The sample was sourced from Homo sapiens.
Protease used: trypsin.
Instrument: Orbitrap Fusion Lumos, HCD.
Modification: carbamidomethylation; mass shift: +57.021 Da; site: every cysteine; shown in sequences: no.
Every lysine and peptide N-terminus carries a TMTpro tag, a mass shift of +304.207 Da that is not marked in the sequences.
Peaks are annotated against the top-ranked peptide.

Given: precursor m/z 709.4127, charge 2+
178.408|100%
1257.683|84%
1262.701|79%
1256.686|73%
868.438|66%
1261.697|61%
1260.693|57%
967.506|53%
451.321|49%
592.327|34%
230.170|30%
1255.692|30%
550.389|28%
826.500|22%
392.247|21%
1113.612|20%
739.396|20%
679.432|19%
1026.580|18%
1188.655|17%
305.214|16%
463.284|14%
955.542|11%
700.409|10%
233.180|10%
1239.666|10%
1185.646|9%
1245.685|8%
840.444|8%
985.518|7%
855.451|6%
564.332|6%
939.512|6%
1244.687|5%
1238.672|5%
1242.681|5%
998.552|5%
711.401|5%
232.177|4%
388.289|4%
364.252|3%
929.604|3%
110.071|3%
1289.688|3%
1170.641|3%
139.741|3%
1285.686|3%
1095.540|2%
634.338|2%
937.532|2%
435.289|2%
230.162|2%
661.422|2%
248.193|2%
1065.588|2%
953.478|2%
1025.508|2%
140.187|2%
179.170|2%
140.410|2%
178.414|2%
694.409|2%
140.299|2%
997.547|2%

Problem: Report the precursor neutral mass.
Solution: Computed: 1416.811 Da. Method: (m/z − 1.00728) × 2.

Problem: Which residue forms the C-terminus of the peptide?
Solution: Lysine, written K.

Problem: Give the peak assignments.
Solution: y1 = 451.321, y2 = 550.389, y3 = 679.432, y4 = 826.500, y5 = 955.542, y6 = 1026.580, b1 = 392.247, b2 = 463.284, b3 = 592.327, b4 = 739.396, b5 = 868.438, b6 = 967.506, y3-H2O = 661.422, y5-H2O = 937.532, a1 = 364.252, a2 = 435.289, a3 = 564.332, a4 = 711.401, a5 = 840.444, a6 = 939.512, precursor-H2O²⁺ = 700.409, tag ion = 305.214

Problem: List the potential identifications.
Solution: SAEFEVK [99%]

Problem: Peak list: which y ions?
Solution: y1, y2, y3, y4, y5 and y6.

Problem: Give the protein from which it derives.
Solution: Complement C3 (C3, Q2UVX4, Bos taurus), residues 218 to 224.

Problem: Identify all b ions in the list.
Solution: b1, b2, b3, b4, b5 and b6.